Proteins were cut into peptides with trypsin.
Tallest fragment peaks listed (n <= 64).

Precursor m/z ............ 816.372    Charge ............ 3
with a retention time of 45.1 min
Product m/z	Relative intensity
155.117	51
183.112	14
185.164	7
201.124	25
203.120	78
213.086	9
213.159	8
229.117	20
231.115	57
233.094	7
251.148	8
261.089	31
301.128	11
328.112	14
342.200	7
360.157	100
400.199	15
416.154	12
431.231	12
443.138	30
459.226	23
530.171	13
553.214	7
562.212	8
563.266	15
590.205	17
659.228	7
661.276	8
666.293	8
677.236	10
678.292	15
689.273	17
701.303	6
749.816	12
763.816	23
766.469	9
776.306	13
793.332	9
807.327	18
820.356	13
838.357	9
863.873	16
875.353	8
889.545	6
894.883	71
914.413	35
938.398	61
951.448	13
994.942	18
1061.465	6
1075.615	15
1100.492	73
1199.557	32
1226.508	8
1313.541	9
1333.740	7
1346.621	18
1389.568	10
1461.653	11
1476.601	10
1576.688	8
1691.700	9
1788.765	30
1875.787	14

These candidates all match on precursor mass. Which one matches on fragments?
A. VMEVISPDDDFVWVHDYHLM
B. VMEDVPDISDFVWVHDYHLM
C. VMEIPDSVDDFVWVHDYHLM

Candidate A, VMEVISPDDDFVWVHDYHLM.

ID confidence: confident, 99%
Fragment annotation:
| m/z | ion |
|---|---|
| 400.199 | y3 |
| 563.266 | y4 |
| 678.292 | y5 |
| 914.413 | y7 |
| 1100.492 | y8 |
| 1199.557 | y9 |
| 1346.621 | y10 |
| 1461.653 | y11 |
| 1576.688 | y12 |
| 1691.700 | y13 |
| 1788.765 | y14 |
| 894.883 | y14^2 |
| 1875.787 | y15 |
| 938.398 | y15^2 |
| 994.942 | y16^2 |
| 231.115 | b2 |
| 360.157 | b3 |
| 459.226 | b4 |
| 203.120 | a2 |
| 431.231 | a4 |
| 183.112 | int IS-H2O |
| 185.164 | int VI-CO |
| 201.124 | int IS |
| 213.086 | int PD |
| 213.159 | int VI |
| 229.117 | int EV |
| 233.094 | int ME-CO |
| 251.148 | int HL |
| 261.089 | int ME |
| 301.128 | int YH |
| 328.112 | int PDD |
| 342.200 | int EVI |
| 416.154 | int HDY |
| 443.138 | int PDDD |
| 553.214 | int HDYH |
| 590.205 | int PDDDF |
| 689.273 | int PDDDFV |